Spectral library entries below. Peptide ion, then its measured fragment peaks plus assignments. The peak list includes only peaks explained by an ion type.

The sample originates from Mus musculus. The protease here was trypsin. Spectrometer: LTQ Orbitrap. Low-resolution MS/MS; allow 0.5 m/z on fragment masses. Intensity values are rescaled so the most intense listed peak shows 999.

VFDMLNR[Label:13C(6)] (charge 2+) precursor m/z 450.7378
<peaks>
219.2 | 198 [a2]
247.1 | 180 [b2]
295.3 | 57 [y2]
362.1 | 84 [b3]
408.5 | 116 [y3]
441.6 | 141 [p-H2O 2+]
493.4 | 28 [b4]
539.3 | 107 [y4]
606.3 | 32 [b5]
654.4 | 999 [y5]
655.5 | 22 [y5 isotope]
801.4 | 80 [y6]
</peaks>
Certainty: near certain, 99%

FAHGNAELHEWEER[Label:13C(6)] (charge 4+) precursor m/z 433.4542
<peaks>
310.3 | 328 [y2]
356.3 | 117 [b3]
421.1 | 98 [b8 2+]
489.4 | 158 [b9 2+]
493.9 | 79 [y7-H2O 2+]
502.8 | 999 [y7 2+]
510.4 | 106 [b5-NH3]
527.5 | 312 [b5]
528.3 | 73 [b5 isotope]
528.9 | 651 [y13 3+]
553.8 | 72 [b10 2+]
567.5 | 366 [y8 2+]
580.4 | 63 [b6-H2O]
581.4 | 106 [b6-NH3]
598.3 | 82 [b6]
625.5 | 109 [y4]
647.1 | 133 [b11 2+]
754.3 | 138 [y5]
</peaks>
Certainty: near certain, 99%

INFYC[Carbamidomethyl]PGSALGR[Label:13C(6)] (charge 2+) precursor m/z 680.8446
<peaks>
375.1 | 156 [b3]
422.3 | 65 [y4]
663.3 | 999 [y7]
664.4 | 79 [y7 isotope]
698.2 | 84 [b5]
823.3 | 457 [y8]
921.3 | 81 [b8-H2O]
986.4 | 397 [y9]
1133.4 | 228 [y10]
</peaks>
Certainty: near certain, 99%

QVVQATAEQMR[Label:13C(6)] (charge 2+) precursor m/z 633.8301
<peaks>
312.3 | 24 [y2]
440.4 | 50 [y3]
461.9 | 28 [y8-H2O 2+]
470.9 | 26 [y8 2+]
509.5 | 39 [b5-NH3]
569.4 | 72 [y4]
570.6 | 11 [y4 isotope]
624.9 | 999 [p-H2O 2+]
640.5 | 45 [y5]
812.4 | 124 [y7]
813.5 | 13 [y7 isotope]
940.6 | 68 [y8]
1039.6 | 108 [y9]
</peaks>
Certainty: near certain, 99%